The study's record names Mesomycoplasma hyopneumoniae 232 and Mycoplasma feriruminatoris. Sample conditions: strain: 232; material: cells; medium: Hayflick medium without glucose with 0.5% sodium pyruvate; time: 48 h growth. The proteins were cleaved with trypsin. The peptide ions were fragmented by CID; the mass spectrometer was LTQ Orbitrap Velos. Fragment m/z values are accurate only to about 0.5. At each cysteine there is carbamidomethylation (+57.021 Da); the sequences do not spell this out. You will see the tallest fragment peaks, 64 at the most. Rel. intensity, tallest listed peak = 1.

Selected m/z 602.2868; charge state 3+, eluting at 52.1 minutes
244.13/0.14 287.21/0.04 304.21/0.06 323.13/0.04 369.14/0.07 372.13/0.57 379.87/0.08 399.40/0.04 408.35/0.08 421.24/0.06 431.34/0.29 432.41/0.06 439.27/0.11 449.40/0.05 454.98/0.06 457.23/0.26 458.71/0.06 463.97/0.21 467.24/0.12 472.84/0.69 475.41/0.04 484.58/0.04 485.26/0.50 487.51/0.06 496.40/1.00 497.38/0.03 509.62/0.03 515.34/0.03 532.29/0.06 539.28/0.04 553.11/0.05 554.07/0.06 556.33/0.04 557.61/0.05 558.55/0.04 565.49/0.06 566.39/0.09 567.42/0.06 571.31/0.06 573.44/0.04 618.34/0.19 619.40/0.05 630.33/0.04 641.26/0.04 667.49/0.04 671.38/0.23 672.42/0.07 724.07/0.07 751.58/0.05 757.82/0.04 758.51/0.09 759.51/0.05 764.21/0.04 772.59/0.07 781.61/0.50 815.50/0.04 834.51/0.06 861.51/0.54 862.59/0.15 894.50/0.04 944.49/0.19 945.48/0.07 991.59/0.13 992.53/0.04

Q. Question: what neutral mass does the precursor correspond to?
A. Mass (neutral) 1803.839 Da, computed as (m/z − 1.00728) × 3.

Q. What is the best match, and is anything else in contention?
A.
1. FRPDGGQGEPEYLDPK - 0.99

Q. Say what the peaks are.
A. 244.13 = y2, 304.21 = b2, 379.87 = b7++, 408.35 = b8++, 431.34 = y7++, 463.97 = b9-H2O++, 472.84 = b9++, 556.33 = b5-NH3, 573.44 = b5, 618.34 = y5-NH3, 619.40 = y5-NH3 isotope, 630.33 = b6, 667.49 = b12++, 724.07 = b13++, 751.58 = y14++, 758.51 = b7, 759.51 = b7 isotope, 781.61 = b14++, 815.50 = b8, 861.51 = y7, 862.59 = y7 isotope, 944.49 = b9, 945.48 = b9 isotope

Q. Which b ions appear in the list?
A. b2, b5, b6, b7, b8, b9, b12, b13 and b14.

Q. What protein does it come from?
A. DUF31 domain-containing protein (mhp630, Q5ZZS7, Mesomycoplasma hyopneumoniae), residues 270 to 285.